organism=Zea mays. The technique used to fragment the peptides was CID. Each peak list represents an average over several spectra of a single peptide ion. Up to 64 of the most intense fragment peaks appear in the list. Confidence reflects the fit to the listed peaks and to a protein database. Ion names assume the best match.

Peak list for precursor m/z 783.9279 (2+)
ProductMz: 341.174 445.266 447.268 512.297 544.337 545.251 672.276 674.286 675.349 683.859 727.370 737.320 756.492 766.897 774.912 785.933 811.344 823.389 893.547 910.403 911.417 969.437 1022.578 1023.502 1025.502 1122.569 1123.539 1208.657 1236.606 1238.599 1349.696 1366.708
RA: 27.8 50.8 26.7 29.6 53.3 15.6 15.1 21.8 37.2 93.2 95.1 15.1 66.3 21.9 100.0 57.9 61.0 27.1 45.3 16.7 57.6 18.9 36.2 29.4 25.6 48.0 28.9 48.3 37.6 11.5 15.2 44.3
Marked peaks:
y4: 445.266
y5 +V: 544.337
y7 +VL: 756.492
y8 +H: 893.547
y8++: 447.268
y9 +E: 1022.578
y11 +AD: 1208.657
y13 +SA: 1366.708
y13++: 683.859
y14++ +S: 727.370
b6: 545.251
b7 +E: 674.286
b8 +H: 811.344
b9 +V: 910.403
b10 +L: 1023.502
b11 +V: 1122.569
b12 +N: 1236.606
b13 +I: 1349.696
b13++: 675.349
b4-H2O: 341.174
p-H2O++: 774.912
Sequences that fit:
1. LSSAADEHVLVNIAK - almost certain
Molecular formula: C68H115N19O23
Bond coverage: 11 of 14